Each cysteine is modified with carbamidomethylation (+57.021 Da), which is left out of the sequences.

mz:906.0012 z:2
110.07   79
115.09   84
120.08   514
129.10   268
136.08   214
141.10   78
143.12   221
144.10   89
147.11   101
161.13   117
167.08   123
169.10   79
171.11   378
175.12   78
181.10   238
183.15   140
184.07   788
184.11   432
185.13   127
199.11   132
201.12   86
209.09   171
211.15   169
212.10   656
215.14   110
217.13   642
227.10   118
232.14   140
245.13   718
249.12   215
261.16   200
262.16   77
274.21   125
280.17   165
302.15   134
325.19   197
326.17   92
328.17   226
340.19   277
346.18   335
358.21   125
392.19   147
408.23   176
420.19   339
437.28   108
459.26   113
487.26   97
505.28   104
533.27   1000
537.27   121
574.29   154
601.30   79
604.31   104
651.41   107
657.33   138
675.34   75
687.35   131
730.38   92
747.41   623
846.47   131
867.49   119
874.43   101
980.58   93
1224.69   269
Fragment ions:
m/z 147.11: y(1) +K
m/z 261.16: y(2) +N
m/z 408.23: y(3) +F
m/z 537.27: y(4) +E
m/z 747.41: y(6) +PL
m/z 846.47: y(7) +V
m/z 209.09: b(2) +(pyro)-QP
m/z 420.19: b(4) +PN
m/z 533.27: b(5) +L
m/z 604.31: b(6) +A
m/z 129.10: y(1)-H2O
m/z 730.38: y(6)-NH3
m/z 687.35: b(7)-H2O
m/z 181.10: a(2)
m/z 392.19: a(4)
m/z 505.28: a(5)
m/z 325.19: internal PNL
m/z 340.19: internal PLE
m/z 487.26: internal PLEF
m/z 601.30: internal PLEFN
m/z 120.08: imm F
Peptide matches:
#1 (pyro)-QPPNLATFIVPLEFNK 90%
Theoretical neutral mass: 1809.9665 Da
Explained intensity: 37%
Backbone bonds with an ion: 10 of 15
From protein: Large ribosomal subunit protein uL23m (mrp20, Q7SA60)
Organism: Neurospora crassa
Neutral mass: 1809.988 Da
Order taken from the database: Q1-P2, P3-N4, T7-I9, P11-L12

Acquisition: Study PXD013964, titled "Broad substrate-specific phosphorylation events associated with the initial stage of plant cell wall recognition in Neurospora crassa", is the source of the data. Organism of origin: Neurospora crassa. Sample conditions: strain: FGSC 2489; genotype: wild type; medium: Vogel's salts, pre-grown on 2% sucrose; treatment: cellobiose; dose: 0.5%; time: 2 minute. Protein digestion was performed with trypsin. Recorded on Q Exactive.